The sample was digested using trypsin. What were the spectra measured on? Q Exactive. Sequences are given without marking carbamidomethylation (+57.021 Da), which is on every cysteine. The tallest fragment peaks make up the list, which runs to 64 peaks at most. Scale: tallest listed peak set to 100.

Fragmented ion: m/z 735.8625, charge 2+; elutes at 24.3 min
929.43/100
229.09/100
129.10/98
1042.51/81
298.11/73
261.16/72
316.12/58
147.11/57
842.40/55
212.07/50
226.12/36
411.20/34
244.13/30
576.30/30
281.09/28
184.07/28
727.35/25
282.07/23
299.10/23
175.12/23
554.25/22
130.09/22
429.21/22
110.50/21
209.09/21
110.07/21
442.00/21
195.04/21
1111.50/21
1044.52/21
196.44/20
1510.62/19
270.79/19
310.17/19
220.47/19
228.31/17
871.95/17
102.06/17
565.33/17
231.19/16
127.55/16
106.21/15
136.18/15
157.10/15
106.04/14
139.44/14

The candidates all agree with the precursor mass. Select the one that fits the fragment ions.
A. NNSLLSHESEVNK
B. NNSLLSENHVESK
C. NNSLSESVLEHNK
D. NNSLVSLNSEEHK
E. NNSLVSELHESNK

Pick A, NNSLLSHESEVNK. Matched b and y ions by option: 10 for A, 7 for B, 6 for C, 5 for D and 6 for E.

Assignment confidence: 0.99
Peak identities: 147.11 = y1; 261.16 = y2; 576.30 = y5; 842.40 = y7; 929.43 = y8; 1042.51 = y9; 229.09 = b2; 316.12 = b3; 429.21 = b4; 1111.50 = b10; 129.10 = y1-H2O; 130.09 = y1-NH3; 244.13 = y2-NH3; 212.07 = b2-NH3; 298.11 = b3-H2O; 299.10 = b3-NH3; 411.20 = b4-H2O; 727.35 = precursor-NH3 2+; 102.06 = immonium E; 110.07 = immonium H